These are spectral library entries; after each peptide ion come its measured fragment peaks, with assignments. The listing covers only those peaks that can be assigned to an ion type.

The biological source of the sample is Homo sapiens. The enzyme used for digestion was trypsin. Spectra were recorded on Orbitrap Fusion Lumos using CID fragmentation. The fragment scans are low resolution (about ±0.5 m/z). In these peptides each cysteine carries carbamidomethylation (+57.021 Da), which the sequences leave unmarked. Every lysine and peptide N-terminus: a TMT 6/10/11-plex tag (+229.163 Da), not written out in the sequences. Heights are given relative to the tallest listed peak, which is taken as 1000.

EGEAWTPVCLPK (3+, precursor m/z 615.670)
237.37 : 52 "y2^2+";
373.78 : 99 "y4^2+";
376.32 : 54 "y1";
452.37 : 97 "b6^2+";
472.00 : 850 "y6^2+";
473.33 : 1000 "y2";
474.30 : 227 "y2 isotope";
500.97 : 48 "b7^2+";
550.14 : 205 "b8^2+";
586.39 : 103 "y3";
609.77 : 94 "prec-H2O^3+";
630.50 : 195 "b9^2+";
687.12 : 803 "b10^2+";
746.42 : 136 "y4";
802.36 : 112 "b5";
803.35 : 59 "b5 isotope";
827.56 : 128 "y5-H2O";
903.46 : 396 "b6";
904.51 : 273 "b6 isotope"
Reliability: confident, 99%